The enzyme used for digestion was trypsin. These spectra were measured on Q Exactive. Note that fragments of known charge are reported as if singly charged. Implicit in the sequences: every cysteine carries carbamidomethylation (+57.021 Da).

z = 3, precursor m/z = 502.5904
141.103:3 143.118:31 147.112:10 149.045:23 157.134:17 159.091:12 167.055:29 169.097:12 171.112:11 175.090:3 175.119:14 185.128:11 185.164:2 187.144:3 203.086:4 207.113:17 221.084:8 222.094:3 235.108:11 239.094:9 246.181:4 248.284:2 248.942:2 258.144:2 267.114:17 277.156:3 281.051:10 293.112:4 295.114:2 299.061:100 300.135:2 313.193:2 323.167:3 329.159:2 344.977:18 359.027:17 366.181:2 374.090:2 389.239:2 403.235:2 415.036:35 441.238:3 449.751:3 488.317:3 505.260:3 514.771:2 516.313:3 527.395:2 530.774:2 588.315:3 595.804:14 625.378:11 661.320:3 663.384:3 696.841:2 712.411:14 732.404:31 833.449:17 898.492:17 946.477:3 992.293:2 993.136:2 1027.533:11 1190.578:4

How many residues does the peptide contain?
Its length is 12 residues.

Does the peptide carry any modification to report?
None to report.

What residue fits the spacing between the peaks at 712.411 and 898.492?
With a residue mass of 186.079, tryptophan (W) matches the gap of 186.081.

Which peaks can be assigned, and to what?
- a2, 157.13
- imm. W, 159.09
- y1, 175.12
- b2, 185.13
- y5^2+, 313.19
- y7-NH3^2+, 441.24
- y7^2+, 449.75
- y4, 488.32
- y8-H2O^2+, 505.26
- y9^2+, 595.80
- y5, 625.38
- y10^2+, 661.32
- y11^2+, 696.84
- y6, 712.41
- y7, 898.49
- y8, 1027.53

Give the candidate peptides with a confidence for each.
IAMYEWSHLTVR (99%)

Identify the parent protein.
RNA polymerase-associated protein CTR9 (ctr-9, Q03560), residues 133 to 144.

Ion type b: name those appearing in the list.
b2.

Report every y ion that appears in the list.
y1, y4, y5, y6, y7, y8, y9, y10 and y11.